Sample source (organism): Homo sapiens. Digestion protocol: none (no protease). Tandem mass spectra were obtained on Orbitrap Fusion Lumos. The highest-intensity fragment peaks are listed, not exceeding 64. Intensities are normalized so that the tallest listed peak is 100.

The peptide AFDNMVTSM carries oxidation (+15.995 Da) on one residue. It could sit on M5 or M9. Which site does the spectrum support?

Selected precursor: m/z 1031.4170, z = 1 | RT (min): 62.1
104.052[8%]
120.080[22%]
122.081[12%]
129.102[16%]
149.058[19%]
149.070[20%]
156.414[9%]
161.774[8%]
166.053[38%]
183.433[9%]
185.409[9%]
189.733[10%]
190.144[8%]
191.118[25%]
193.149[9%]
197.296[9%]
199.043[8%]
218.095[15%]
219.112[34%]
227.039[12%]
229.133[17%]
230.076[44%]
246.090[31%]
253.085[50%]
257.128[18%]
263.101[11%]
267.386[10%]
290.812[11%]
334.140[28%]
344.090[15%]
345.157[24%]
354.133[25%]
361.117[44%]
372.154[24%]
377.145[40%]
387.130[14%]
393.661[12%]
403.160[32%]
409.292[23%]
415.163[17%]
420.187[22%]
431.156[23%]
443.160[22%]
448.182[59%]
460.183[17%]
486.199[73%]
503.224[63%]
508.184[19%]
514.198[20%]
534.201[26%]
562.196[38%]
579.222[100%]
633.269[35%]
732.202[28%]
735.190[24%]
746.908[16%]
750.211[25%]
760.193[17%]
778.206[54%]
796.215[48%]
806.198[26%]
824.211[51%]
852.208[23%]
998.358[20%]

Judged by y1+ at 166.053, y2+ at 253.085 and b5+ at 579.222, the fit is to M9 and not to M5. The modified site is M9, giving AFDNMVTSM(+15.99).

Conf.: near certain
Peak assignments: 104.052 immonium M, 120.080 immonium F, 166.053 y1+, 191.118 a2+, 219.112 b2+, 253.085 y2+, 334.140 b3+, 345.157 int NMV, 354.133 y3+, 361.117 int DNM, 377.145 int FDN, 420.187 a4+, 431.156 b4-NH3+, 448.182 b4+, 460.183 int DNMV, 508.184 int FDNM, 562.196 b5-NH3+, 579.222 b5+